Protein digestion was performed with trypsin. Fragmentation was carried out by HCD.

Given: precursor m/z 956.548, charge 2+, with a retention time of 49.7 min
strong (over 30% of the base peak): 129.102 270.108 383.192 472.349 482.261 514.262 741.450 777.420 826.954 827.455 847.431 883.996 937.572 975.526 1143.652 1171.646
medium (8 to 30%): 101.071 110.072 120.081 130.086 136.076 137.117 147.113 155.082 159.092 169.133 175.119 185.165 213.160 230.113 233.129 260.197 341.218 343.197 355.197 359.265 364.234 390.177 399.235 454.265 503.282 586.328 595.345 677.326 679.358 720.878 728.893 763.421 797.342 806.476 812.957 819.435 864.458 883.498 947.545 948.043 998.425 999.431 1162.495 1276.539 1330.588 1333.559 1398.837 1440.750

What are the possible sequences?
{"RIEDYGLKPVPGDLVLK": 0.99}

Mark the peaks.
y1-H2O = 129.102; y1-NH3 = 130.086; imm(Y) = 136.076; y1 = 147.113; internal PG = 155.082; internal LV-CO = 185.165; internal LV = 213.160; y2 = 260.197; internal PGD = 270.108; y3 = 359.265; internal PGDL = 383.192; b3 = 399.235; y4 = 472.349; internal PGDLV = 482.261; b4 = 514.262; b10(2+) = 586.328; internal PGDLVL = 595.345; b5 = 677.326; b13(2+) = 720.878; y7 = 741.450; b14(2+) = 777.420; y15-H2O(2+) = 812.957; a7 = 819.435; b15(2+) = 826.954; b15(2+) iso1 = 827.455; b7 = 847.431; b16(2+) = 883.498; b16(2+) iso1 = 883.996; y9 = 937.572; prec-H2O(2+) = 947.545; prec-NH3(2+) = 948.043; b8 = 975.526; a10 = 1143.652; b10 = 1171.646; y13 = 1398.837; b13 = 1440.750

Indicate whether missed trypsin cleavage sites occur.
The chain stayed uncut after R1, which makes 1.